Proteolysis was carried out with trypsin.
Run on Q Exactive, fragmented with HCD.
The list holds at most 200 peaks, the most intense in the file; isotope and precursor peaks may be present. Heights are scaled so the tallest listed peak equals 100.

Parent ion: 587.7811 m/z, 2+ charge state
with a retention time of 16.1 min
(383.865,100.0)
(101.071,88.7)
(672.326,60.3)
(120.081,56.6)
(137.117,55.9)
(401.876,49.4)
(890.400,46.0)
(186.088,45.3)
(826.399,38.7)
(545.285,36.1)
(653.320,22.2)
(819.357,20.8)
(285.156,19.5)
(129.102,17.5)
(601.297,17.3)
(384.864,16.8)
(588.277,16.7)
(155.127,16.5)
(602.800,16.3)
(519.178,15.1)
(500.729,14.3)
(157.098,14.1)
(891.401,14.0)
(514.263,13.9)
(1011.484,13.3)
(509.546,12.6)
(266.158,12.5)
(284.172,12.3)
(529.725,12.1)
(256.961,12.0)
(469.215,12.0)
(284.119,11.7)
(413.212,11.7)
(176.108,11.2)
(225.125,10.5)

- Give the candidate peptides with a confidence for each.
  VGQAM(ox)ASTEEK(+8) - 0.99

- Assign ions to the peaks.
  immonium Q at 101.071, a2 at 129.102, y1-H2O at 137.117, y1 at 155.127, b2 at 157.098, y2-H2O at 266.158, y2 at 284.172, b3 at 285.156, y3 at 413.212, y9-H2O^2 at 500.729, y4 at 514.263, y10-NH3^2 at 529.725, y5 at 601.297, y6 at 672.326, y7 at 819.357, y8 at 890.400, y8 M+1 at 891.401, y10-CH4SO at 1011.484

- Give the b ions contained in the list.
  b2 and b3.